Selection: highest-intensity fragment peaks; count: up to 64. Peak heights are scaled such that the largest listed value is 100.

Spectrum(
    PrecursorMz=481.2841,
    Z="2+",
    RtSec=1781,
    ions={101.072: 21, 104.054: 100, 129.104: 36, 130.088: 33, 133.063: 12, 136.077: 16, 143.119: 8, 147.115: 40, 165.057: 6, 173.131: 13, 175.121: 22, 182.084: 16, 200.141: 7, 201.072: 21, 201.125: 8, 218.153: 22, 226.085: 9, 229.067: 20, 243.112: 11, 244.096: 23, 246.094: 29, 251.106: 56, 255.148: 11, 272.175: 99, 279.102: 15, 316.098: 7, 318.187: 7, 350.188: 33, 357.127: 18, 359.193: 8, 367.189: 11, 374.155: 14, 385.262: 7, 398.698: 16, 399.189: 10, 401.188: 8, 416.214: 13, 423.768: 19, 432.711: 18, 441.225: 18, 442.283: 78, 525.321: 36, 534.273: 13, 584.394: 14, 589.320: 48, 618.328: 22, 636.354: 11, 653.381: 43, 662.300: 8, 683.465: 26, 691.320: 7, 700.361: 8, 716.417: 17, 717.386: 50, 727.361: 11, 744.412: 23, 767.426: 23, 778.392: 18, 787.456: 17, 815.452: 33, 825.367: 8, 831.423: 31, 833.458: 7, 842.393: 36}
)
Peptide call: DYVRPIAK (almost certain)
Modifications: none | Formula: C44H72N12O12 | Calculated mass: 960.5393 Da | Intensity explained: 27% | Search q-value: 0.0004 | Protein's organism: Leuconostoc gasicomitatum | Precursor neutral mass: 960.554 Da
Matched peaks: 147.115 y1; 218.153 y2; 584.394 y5; 683.465 y6; 423.768 y7(2+); 279.102 b2; 534.273 b4; 744.412 b6; 815.452 b7; 129.104 y1-18; 130.088 y1-17; 200.141 y2-18; 201.125 y2-17; 251.106 a2; 716.417 a6; 787.456 a7; 136.077 Imm-Y

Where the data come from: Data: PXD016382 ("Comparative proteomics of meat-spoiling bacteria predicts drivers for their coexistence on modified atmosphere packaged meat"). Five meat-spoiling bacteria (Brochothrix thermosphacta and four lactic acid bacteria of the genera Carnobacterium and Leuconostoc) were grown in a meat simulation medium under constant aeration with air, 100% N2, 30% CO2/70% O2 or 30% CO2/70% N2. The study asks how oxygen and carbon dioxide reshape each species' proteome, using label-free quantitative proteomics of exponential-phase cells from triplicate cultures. Conditions of this sample: material: bacterial cells; medium: meat simulation medium; time: exponential growth phase. Proteolysis was carried out with trypsin. Note that the data were acquired on Q Exactive HF-X with HCD fragmentation.